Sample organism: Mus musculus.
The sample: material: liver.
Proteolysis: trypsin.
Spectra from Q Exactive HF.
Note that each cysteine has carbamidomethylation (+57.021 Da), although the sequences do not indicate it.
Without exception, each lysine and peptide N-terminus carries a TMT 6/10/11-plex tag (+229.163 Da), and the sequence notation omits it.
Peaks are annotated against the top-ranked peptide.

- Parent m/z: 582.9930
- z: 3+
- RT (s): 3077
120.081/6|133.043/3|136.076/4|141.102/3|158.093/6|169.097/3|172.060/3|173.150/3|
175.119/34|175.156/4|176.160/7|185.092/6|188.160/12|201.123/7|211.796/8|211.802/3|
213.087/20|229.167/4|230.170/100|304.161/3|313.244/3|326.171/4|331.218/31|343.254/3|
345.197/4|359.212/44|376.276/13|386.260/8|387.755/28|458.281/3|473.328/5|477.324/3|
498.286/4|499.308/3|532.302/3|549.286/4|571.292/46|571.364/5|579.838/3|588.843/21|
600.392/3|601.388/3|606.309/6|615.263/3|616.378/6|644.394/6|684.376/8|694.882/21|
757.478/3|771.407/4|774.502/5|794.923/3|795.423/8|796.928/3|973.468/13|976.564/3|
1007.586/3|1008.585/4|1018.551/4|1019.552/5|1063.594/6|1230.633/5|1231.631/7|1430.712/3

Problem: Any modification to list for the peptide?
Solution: No reportable modification.

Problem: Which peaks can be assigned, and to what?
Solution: cleaved tag at 230.17, b3+ at 571.29, b1+ at 359.21, y1+ at 175.12, y4++ at 387.76, y8++ at 588.84, y10++ at 694.88, int(PD) at 213.09, b7+ at 973.47, b4+ at 684.38, int(LS) at 201.12, y7+ at 1063.59, int(PD-CO) at 185.09, y3-NH3+ at 644.39, y1-NH3+ at 158.09, y4+ at 774.50, int(PDL) at 326.17, b5+ at 771.41, int(PDLSSD) at 615.26, y6+ at 976.56, y2+ at 304.16, int(IKE) at 600.39, y8-H2O++ at 579.84, y4-NH3+ at 757.48, y7++ at 532.30

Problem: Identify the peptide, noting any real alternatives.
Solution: EPDLSSDIKER
Chance of being right: 99%

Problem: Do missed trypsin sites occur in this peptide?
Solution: The missed-cleavage count is 1, with no cut after K9.

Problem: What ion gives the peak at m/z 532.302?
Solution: m/z 532.302: y7++, the last 7 residues (SSDIKER), charge 2+.

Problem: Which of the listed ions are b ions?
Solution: b1, b3, b4, b5 and b7.